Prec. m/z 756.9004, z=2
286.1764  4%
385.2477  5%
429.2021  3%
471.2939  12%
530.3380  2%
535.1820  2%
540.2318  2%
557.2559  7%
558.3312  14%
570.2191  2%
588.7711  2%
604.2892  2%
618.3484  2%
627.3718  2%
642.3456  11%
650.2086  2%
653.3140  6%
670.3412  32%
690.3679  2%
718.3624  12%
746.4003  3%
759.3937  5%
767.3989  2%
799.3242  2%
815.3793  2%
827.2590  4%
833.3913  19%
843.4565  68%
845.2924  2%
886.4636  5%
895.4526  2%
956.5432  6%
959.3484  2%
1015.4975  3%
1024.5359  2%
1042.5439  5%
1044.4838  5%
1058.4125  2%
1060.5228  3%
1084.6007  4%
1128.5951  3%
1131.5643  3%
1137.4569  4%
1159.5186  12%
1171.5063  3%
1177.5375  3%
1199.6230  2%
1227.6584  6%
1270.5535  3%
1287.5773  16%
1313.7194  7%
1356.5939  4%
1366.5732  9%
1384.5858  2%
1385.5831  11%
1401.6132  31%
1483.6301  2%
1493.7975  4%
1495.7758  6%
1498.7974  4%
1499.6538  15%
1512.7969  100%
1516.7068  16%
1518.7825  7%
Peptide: AELDQLPGAQEK[hydroxyisobutyryl]K
ID confidence: moderate, 65%
Alternatives: AELDQLPGAQEKK[hydroxyisobutyryl] (very weak, 25%)
Localization is not certain.
Taxon: Mus musculus
Peak annotations under the best match: 286.1764 is a3, 429.2021 is b4, 540.2318 is b5-NH3, 557.2559 is b5, 618.3484 is y4, 642.3456 is a6, 653.3140 is b6-NH3, 670.3412 is b6, 746.4003 is y6, 767.3989 is b7, 843.4565 is y7, 895.4526 is b9, 956.5432 is y8, 1084.6007 is y9, 1199.6230 is y10, 1512.7969 is prec

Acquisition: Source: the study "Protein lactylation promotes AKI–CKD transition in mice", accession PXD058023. Sampled organism(s): Mus musculus. Sample conditions: material: kidney. Peptides were produced with trypsin as the protease. Instrument for these spectra: timsTOF Pro. Peaks come from MaxQuant's processed lists, in which most multiply charged fragments are given as 1+.